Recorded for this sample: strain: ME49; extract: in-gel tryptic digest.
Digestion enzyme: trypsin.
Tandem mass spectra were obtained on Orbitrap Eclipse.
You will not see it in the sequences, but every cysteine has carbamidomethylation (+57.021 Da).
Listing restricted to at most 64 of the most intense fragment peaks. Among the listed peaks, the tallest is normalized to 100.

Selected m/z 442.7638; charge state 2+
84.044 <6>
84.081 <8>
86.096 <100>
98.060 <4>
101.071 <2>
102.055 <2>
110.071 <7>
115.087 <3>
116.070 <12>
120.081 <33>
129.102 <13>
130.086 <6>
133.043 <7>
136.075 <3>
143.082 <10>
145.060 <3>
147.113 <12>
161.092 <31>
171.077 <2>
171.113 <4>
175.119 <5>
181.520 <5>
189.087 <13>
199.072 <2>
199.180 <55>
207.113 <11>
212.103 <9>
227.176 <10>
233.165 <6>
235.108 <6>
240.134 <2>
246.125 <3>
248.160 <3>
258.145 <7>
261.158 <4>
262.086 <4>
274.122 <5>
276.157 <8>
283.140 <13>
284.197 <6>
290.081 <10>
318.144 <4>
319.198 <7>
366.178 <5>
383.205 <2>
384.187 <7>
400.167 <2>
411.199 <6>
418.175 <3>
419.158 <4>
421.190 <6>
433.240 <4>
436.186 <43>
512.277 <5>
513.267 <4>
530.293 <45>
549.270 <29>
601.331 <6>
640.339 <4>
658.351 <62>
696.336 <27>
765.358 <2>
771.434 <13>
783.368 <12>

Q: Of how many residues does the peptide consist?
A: A total of 9 residues.

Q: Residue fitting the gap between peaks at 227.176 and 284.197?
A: gap=57.021; residue=glycine (G); residue mass=57.021

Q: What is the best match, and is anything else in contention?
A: LLGAPNATK (confidence 99%)

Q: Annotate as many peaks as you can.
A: L/I immonium 86.096, y7 658.351, a2 199.180, y5 530.293, y8 771.434, y1-H2O 129.102, internal APN 283.140, y1 147.113, b2 227.176, internal PN 212.103, K-NH3 immonium 84.081, y3 319.198, internal PNAT 384.187, y6 601.331, y1-NH3 130.086, b3 284.197, y5-H2O 512.277, y5-NH3 513.267, y7-H2O 640.339, internal LG 171.113, y4 433.240, y2 248.160
Probably mixed in: TSFICEK, charge 2, m/z 442.71; its peaks: b2 189.087, y2 276.157, y3 436.186, y4 549.270, y5 696.336, y6 783.368